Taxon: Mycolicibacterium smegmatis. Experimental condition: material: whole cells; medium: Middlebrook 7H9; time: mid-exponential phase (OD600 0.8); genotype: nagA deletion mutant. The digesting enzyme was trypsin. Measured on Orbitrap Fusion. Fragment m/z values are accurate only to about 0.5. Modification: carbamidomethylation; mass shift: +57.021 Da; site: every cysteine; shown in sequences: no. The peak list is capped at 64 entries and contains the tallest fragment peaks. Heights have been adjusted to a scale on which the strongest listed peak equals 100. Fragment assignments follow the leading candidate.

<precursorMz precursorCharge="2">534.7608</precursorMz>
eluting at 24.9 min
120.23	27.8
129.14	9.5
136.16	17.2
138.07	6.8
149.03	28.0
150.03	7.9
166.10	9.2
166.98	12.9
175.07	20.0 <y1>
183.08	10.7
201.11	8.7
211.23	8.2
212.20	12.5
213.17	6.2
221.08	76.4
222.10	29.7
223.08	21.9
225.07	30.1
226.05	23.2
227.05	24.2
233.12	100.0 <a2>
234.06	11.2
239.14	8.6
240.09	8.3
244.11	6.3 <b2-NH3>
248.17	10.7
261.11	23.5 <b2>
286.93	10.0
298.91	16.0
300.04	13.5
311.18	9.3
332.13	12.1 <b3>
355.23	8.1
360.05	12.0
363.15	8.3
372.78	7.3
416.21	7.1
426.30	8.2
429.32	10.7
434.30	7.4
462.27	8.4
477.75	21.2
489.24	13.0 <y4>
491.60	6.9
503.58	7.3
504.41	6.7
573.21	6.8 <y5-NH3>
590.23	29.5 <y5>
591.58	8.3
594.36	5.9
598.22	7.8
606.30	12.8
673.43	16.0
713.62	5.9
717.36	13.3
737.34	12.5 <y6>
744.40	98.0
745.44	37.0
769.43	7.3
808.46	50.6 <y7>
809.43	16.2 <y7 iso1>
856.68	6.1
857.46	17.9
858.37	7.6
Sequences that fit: {"FIAM(+15.99)TNAER": "99%"}
Chemical formula: C45H73N13O15S
Theoretical neutral mass: 1067.5070 Da
Precursor mass error: +0.1 ppm
Protein: CysO-cysteine peptidase (MSMEI_4780, I7FR33)
Taxon: Mycolicibacterium smegmatis